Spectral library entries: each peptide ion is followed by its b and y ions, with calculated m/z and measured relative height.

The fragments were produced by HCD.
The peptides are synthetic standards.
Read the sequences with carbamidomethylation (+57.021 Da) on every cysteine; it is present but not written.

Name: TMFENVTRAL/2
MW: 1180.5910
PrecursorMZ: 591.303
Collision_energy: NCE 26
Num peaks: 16
132.1019 6 y1
203.1390 5 y2
233.0954 36 b2
359.2401 7 y3
380.1638 11 b3
460.2878 25 y4
475.2587 20 y8(2+)
490.2369 4 b8(2+)
509.2065 5 b4
540.7789 3 y9(2+)
559.3562 8 y5
673.3992 33 y6
802.4418 41 y7
949.5101 100 y8
979.4666 5 b8
1050.5037 4 b9

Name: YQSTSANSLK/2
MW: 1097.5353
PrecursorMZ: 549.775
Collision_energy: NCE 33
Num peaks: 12
147.1128 4 y1
260.1969 2 y2
292.1292 28 b2
347.2289 8 y3
360.6980 1 y7(2+)
379.1612 1 b3
461.2718 7 y4
532.3090 7 y5
619.3409 15 y6
720.3887 16 y7
807.4207 100 y8
935.4792 5 y9

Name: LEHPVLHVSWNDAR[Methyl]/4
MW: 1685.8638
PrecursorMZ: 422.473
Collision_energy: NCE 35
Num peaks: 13
189.1346 42 y1
260.1717 100 y2
375.1987 35 y3
380.1928 27 b3
413.7321 15 b7(2+)
489.2416 9 y4
506.7823 4 b9(2+)
576.3140 17 b5
675.3209 4 y5
689.3981 21 b6
762.3529 10 y6
826.4570 8 b7
861.4213 2 y7

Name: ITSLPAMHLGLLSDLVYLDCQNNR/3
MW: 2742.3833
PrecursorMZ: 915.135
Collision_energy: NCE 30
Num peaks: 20
175.1190 11 y1
215.1390 27 b2
289.1619 4 y2
302.1711 6 b3
403.2048 12 y3
531.2634 5 y4
691.2940 49 y5
725.3922 18 b14(2+)
806.3210 75 y6
919.4050 60 y7
964.5284 4 b9
1015.5098 6 y17(2+)
1082.4684 100 y8
1134.6340 5 b11
1165.0751 22 y20(2+)
1181.5367 29 y9
1247.7180 15 b12
1294.6208 6 y10
1449.7770 7 b14
1562.8611 7 b15

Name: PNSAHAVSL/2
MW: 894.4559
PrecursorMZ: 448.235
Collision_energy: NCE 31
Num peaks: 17
110.0706 16 Imm-H
132.1019 23 y1
212.1030 10 b2
219.1339 54 y2
254.1192 100 b5(2+)
289.6377 85 b6(2+)
299.1350 6 b3
339.1719 13 b7(2+)
370.1721 7 b4
382.6879 9 b8(2+)
507.2310 33 b5
526.2984 3 y5
578.2681 57 b6
677.3365 8 b7
684.3675 3 y7
764.3686 4 b8
798.4105 11 y8

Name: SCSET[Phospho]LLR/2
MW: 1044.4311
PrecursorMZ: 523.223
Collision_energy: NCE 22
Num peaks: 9
175.1190 16 y1
248.0699 57 b2
288.2030 8 y2
335.1020 6 b3
401.2871 5 y3
479.7068 17 y7(2+)
582.3011 6 y4
711.3437 10 y5
798.3757 100 y6

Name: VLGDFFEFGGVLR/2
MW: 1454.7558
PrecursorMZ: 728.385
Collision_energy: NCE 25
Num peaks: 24
175.1190 5 y1
213.1598 36 b2
270.1812 7 b3
288.2030 5 y2
385.2082 16 b4
387.2714 2 y3
444.2929 5 y4
501.3144 23 y5
532.2766 10 b5
536.2847 2 y9(2+)
622.3090 6 y11(2+)
648.3828 32 y6
678.8510 22 y12(2+)
679.3450 12 b6
777.4254 38 y7
808.3876 6 b7
924.4938 50 y8
955.4560 3 b8
1069.4989 1 b10
1071.5621 28 y9
1168.5674 2 b11
1186.5891 12 y10
1243.6106 100 y11
1356.6947 5 y12

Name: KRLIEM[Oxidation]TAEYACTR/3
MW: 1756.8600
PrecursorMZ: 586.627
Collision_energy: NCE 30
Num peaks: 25
175.1190 8 y1
254.1208 4 y4(2+)
276.1666 10 y2
285.2033 2 b2
320.7107 3 b5(2+)
335.6525 9 y5(2+)
394.2284 11 b6(2+)
436.1973 24 y3
444.7522 19 b7(2+)
480.2708 26 b8(2+)
507.2344 58 y4
511.3715 9 b4
544.7921 27 b9(2+)
626.3237 4 b10(2+)
640.4141 16 b5
661.8423 3 b11(2+)
670.2977 85 y5
787.4495 7 b6
799.3403 100 y6
815.3898 3 y13(2+)
870.3774 30 y7
888.4971 4 b7
959.5342 4 b8
971.4251 10 y8
1088.5769 6 b9

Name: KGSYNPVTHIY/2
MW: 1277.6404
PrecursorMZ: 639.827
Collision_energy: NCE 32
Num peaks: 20
182.0812 4 y1
186.1237 6 b2
273.1557 2 b3
295.1652 24 y2
324.1610 2 b6(2+)
373.6952 3 b7(2+)
424.2191 6 b8(2+)
432.2242 20 y3
436.2191 6 b4
492.7485 100 b9(2+)
549.2905 28 b10(2+)
550.2620 19 b5
647.3148 3 b6
729.3930 25 y6
746.3832 41 b7
843.4359 7 y7
847.4308 85 b8
984.4897 54 b9
1093.5312 5 y9
1150.5527 15 y10